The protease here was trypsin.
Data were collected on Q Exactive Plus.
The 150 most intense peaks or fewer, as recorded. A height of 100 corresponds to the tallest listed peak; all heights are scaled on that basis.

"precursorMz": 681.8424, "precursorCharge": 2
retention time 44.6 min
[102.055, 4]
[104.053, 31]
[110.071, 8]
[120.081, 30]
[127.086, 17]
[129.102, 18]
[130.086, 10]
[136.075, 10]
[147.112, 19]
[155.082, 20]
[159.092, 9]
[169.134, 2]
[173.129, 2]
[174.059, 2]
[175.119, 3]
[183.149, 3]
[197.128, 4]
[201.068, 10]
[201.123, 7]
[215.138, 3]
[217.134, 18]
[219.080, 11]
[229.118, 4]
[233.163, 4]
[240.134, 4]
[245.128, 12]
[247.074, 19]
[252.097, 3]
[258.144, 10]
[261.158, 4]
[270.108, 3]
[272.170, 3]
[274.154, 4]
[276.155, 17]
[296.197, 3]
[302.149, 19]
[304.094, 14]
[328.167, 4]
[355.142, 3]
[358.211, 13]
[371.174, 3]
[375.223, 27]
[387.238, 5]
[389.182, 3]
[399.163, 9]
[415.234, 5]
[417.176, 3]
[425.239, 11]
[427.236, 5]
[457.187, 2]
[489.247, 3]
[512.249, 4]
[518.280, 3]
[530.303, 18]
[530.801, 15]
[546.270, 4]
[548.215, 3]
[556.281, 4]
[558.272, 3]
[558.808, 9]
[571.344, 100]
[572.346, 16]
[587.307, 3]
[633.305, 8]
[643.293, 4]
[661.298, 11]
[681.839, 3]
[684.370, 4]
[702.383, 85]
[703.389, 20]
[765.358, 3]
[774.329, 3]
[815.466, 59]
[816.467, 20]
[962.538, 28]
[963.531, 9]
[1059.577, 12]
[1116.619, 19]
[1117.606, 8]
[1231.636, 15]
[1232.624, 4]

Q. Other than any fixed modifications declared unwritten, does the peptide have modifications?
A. Modifications to report: none.

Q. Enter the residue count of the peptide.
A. Length: 12 residues.

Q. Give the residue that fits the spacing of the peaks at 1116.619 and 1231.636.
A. With a residue mass of 115.027, aspartate (D) matches the gap of 115.017.

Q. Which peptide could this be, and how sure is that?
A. MDGPFLMPVVEK, 0.99

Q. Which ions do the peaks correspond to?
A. 147.112 (y1), 276.155 (y2), 375.223 (y3), 571.344 (y5), 702.383 (y6), 815.466 (y7), 962.538 (y8), 1059.577 (y9), 530.303 (y9(2+)), 1116.619 (y10), 558.808 (y10(2+)), 1231.636 (y11), 247.074 (b2), 304.094 (b3), 548.215 (b5), 661.298 (b6), 129.102 (y1-H2O), 130.086 (y1-NH3), 258.144 (y2-H2O), 684.370 (y6-H2O), 643.293 (b6-H2O), 774.329 (b7-H2O), 219.080 (a2), 633.305 (a6), 681.839 (p(2+)), 127.086 (int(GP-CO)), 155.082 (int(GP)), 169.134 (int(PV-CO)), 197.128 (int(PV)), 201.123 (int(VE-CO)), 217.134 (int(PF-CO)), 229.118 (int(VE)), 233.163 (int(FL-CO)), 245.128 (int(PF)), 261.158 (int(FL)), 270.108 (int(DGP)), 296.197 (int(PVV)), 302.149 (int(GPF)), 328.167 (int(MPV)), 358.211 (int(PFL)), 415.234 (int(GPFL)), 417.176 (int(DGPF)), 425.239 (int(PVVE)), 427.236 (int(MPVV)), 102.055 (imm. E), 104.053 (imm. M), 120.081 (imm. F), 530.801 (y9(2+) M+1), 572.346 (y5 M+1), 703.389 (y6 M+1), 816.467 (y7 M+1)

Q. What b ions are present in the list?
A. b2, b3, b5 and b6.

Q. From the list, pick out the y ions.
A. y1, y2, y3, y5, y6, y7, y8, y9, y10 and y11.

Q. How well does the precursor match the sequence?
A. The error is -1.5 ppm relative to the theoretical m/z of 681.8434.